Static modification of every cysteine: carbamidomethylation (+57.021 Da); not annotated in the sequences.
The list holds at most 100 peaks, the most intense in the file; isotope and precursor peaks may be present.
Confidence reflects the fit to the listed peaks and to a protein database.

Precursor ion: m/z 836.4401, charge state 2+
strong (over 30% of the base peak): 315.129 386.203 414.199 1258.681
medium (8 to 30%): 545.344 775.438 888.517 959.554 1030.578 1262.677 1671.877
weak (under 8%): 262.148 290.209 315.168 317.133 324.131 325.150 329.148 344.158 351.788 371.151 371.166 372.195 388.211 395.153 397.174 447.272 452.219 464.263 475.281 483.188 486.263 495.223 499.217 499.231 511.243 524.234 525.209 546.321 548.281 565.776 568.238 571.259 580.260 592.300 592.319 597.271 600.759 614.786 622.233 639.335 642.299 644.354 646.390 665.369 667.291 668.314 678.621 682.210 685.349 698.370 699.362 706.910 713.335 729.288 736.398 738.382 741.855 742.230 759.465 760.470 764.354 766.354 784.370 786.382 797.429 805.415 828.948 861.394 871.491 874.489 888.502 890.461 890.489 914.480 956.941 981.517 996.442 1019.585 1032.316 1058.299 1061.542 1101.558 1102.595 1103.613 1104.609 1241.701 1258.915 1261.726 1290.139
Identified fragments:
  315.13 b3
  386.20 a4
  397.17 b4-NH3
  414.20 b4
  511.24 b5
  545.34 y5
  642.30 b6
  646.39 y6
  713.34 b7
  766.35 b8-H2O
  775.44 y7
  784.37 b8
  871.49 y8-NH3
  888.52 y8
  959.55 y9
  1030.58 y10
  1258.68 y12
  1671.88 precursor
Leading candidate: AQDVPMAALETVASLR, probability 99%
Elemental formula: C71H122N20O24S; Monoisotopic mass: 1670.8662 Da; Precursor mass error: -0.3 ppm; From protein: N-methylhydantoinase HyuB (CCNA_02454, A0A0H3C9T9); Residues: 520-535; Measured neutral mass: 1670.866 Da; Residues the ladder does not order: A1-D3, V12-R16

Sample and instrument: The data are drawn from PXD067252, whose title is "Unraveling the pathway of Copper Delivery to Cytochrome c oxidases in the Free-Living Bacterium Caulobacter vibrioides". Taxonomy: Caulobacter vibrioides NA1000. Conditions of this sample: strain: NA1000; material: whole cells. Proteins were cut into peptides with trypsin. Note that the instrument was timsTOF Pro.